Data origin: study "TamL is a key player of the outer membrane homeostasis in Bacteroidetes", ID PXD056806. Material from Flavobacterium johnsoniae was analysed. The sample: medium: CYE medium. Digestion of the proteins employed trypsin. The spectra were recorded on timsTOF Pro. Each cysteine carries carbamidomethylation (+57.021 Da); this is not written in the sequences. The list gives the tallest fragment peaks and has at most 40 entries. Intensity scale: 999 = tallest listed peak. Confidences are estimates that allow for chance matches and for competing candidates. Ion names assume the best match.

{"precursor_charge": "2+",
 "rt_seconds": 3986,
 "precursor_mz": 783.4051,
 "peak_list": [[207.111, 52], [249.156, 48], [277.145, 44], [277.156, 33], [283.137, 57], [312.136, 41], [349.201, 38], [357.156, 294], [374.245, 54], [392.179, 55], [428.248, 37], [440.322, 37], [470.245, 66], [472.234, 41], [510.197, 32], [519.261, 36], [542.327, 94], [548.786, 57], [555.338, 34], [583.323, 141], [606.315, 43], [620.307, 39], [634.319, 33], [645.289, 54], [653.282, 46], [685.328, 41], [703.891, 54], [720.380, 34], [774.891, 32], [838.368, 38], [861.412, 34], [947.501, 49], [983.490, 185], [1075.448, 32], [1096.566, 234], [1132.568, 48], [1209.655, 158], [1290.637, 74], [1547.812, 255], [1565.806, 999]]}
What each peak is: y_3 at 374.245, y_5 at 542.327, y_8 at 983.490, y_9 at 1096.566, y_9(2+) at 548.786, y_10 at 1209.655, b_3 at 357.156, b_4 at 470.245, b_5 at 583.323, b_7 at 861.412, y_4-NH3 at 428.248, prec-NH3(2+) at 774.891, prec at 1565.806, int(PAN) at 283.137, int(LYD) at 392.179
Match: CPVILYDYPANIK
Assignment confidence: very strong
Other contenders: nothing close
Error: -0.2 ppm; Share of listed intensity explained: 66%; Cleavages seen: 6 of 12; From protein: Asparagine--tRNA ligase (asnS, A0A1M5TF72); Position in protein: 363-375; Organism: Flavobacterium johnsoniae; Stretches of unproven order: C1-V3, Y6-D7, P9-A10, N11-K13